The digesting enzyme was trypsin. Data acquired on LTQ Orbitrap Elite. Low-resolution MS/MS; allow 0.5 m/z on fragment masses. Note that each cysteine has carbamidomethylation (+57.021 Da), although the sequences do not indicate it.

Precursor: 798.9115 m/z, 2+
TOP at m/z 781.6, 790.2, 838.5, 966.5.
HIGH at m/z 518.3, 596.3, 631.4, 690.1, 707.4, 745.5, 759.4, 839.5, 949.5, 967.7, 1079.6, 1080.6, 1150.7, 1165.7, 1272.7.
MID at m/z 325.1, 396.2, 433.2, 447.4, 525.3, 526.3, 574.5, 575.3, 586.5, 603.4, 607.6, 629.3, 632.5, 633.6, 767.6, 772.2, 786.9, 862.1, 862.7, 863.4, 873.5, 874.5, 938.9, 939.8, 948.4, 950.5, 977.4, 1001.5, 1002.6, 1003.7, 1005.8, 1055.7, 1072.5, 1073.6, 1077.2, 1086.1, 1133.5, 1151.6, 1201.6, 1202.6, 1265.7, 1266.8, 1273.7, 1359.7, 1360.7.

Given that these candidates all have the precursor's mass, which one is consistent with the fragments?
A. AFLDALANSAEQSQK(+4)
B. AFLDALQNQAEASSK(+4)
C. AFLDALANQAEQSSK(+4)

The answer is B, AFLDALQNQAEASSK(+4). Totals of matched b and y ions: 11 for A, 22 for B and 14 for C.

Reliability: confident
Peak annotations: 325.1 y3 | 396.2 y4 | 525.3 y5 | 596.3 y6 | 838.5 y8 | 966.5 y9 | 1079.6 y10 | 1150.7 y11 | 1265.7 y12 | 690.1 y13 2+ | 447.4 b4 | 518.3 b5 | 631.4 b6 | 759.4 b7 | 873.5 b8 | 1001.5 b9 | 1072.5 b10 | 1201.6 b11 | 1272.7 b12 | 1359.7 b13 | 707.4 y7-NH3 | 949.5 y9-NH3 | 1360.7 y13-H2O | 603.4 a6 | 790.2 p-H2O 2+ | 839.5 y8 M+1 | 950.5 y9-NH3 M+1 | 967.7 y9 M+1 | 1002.6 b9 M+1 | 1080.6 y10 M+1 | 1151.6 y11 M+1 | 1202.6 b11 M+1 | 1266.8 y12 M+1 | 1273.7 b12 M+1